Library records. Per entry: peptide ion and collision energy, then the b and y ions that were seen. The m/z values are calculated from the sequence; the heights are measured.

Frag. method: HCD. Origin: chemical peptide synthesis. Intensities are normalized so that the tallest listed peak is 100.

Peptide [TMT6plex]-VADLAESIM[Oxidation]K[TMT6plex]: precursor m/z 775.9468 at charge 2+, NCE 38
329.2386 49 b1
376.2757 36 y1
400.2757 25 b2
515.3027 100 b3
523.3112 6 y2
628.3867 25 b4
636.3952 2 y3
699.4238 25 b5
723.4272 6 y4
828.4664 24 b6
852.4698 2 y5
915.4985 20 b7
923.5070 2 y6
1028.5825 8 b8
1036.5909 4 y7
1151.6179 2 y8
1222.6550 2 y9

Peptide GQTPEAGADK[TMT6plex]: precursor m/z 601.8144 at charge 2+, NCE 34
186.0873 26 b2
287.1350 16 b3
376.2757 22 y1
410.2241 2 y6²⁺
458.7505 100 y7²⁺
491.3027 20 y2
509.2744 27 y8²⁺
562.3398 12 y3
619.3613 47 y4
690.3984 41 y5
819.4410 11 y6
916.4937 42 y7
1017.5414 5 y8

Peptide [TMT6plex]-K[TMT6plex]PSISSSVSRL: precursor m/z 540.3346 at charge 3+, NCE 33
132.1019 8 y1
294.2177 100 b1²⁺
375.2350 3 y3
386.2601 17 b3²⁺
442.8021 31 b4²⁺
486.3181 24 b5²⁺
516.7878 14 y10²⁺
529.8342 16 b6²⁺
561.3355 8 y5
573.3502 33 b7²⁺
587.4281 22 b1
622.8843 25 b8²⁺
648.3675 19 y6
666.4004 17 b9²⁺
735.3995 28 y7
848.4836 7 y8
935.5156 6 y9
1032.5684 47 y10

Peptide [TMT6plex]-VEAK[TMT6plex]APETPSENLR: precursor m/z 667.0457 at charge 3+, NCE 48
175.1190 100 y1
266.1479 1 y4²⁺
288.2030 13 y2
329.2386 46 b1
358.1903 1 y6²⁺
402.2459 31 y3
443.7917 37 b4²⁺
458.2812 60 b2
479.3103 35 b5²⁺
527.8367 3 b6²⁺
529.3184 25 b3
531.2885 6 y4
592.3580 31 b7²⁺
618.3206 6 y5
642.8818 10 b8²⁺
715.3734 22 y6
734.9242 2 b10²⁺
816.4210 11 y7
886.5762 3 b4
1042.5164 15 y9
1113.5535 5 y10

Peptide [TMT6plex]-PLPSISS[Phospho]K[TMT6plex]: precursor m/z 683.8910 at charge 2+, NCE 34
327.2230 4 b1
376.2757 42 y1
440.3070 100 b2
624.3918 9 b4
630.3062 2 y3
737.4759 12 b5
824.5079 3 b6
927.4750 8 y6

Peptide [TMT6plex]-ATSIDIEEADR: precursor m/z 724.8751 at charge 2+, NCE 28
175.1190 100 y1
290.1459 3 y2
301.2073 31 b1
361.1830 34 y3
402.2550 15 b2
489.2870 11 b3
490.2256 29 y4
602.3711 11 b4
619.2682 3 y5
717.3980 99 b5
732.3522 81 y6
830.4821 13 b6
847.3792 7 y7
959.5247 21 b7
1047.4952 7 y9
1088.5673 17 b8
1148.5430 14 y10
1159.6044 4 b9
1274.6313 33 b10

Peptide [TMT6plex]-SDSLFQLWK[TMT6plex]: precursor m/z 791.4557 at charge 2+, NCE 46
317.2022 19 b1
376.2757 48 y1
432.2292 100 b2
519.2612 82 b3
562.3550 32 y2
632.3453 61 b4
633.3582 9 y8²⁺
675.4391 12 y3
779.4137 37 b5
803.4977 3 y4
907.4723 27 b6
950.5661 3 y5
1020.5563 3 b7

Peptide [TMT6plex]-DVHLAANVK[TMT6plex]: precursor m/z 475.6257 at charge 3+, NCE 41
291.1659 70 b3²⁺
345.1971 48 b1
347.7079 16 b4²⁺
376.2757 44 y1
383.2265 11 b5²⁺
418.7450 2 b6²⁺
444.2656 100 b2
475.3441 19 y2
581.3245 73 b3
589.3871 17 y3
660.4242 17 y4
694.4086 3 b4
731.4613 13 y5
765.4457 2 b5
844.5453 2 y6

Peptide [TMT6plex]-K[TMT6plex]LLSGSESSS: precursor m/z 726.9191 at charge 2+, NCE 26
106.0499 1 y1
193.0819 6 y2
280.1139 4 y3
409.1565 1 y4
479.3285 9 b5²⁺
496.1885 1 y5
522.8445 18 b6²⁺
553.2100 2 y6
587.3658 90 b7²⁺
630.8818 100 b8²⁺
640.2421 5 y7
674.3978 97 b9²⁺
700.5121 7 b2
753.3261 2 y8
813.5963 11 b3
866.4102 2 y9
900.6282 5 b4
957.6497 3 b5
1044.6818 3 b6
1173.7244 7 b7
1260.7563 2 b8

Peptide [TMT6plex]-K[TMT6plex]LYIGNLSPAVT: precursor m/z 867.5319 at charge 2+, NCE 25
219.1339 6 y2
387.2238 56 y4
474.2558 9 y5
574.3656 8 b6²⁺
587.4281 2 b1
630.9077 28 b7²⁺
674.4236 100 b8²⁺
700.5121 2 b2
722.9500 2 b9²⁺
758.4686 72 b10²⁺
808.0028 73 b11²⁺
863.5755 2 b3
976.6595 2 b4
1147.7240 1 b6

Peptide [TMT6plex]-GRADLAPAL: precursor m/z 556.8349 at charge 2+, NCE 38
132.1019 3 y1
203.1390 6 y2
300.1918 41 y3
315.1821 100 b4²⁺
371.2289 8 y4
371.7241 21 b5²⁺
407.2426 45 b6²⁺
443.2928 1 b2
455.7690 41 b7²⁺
491.2876 28 b8²⁺
629.3568 16 b4
742.4409 11 b5
813.4780 25 b6
981.5679 2 b8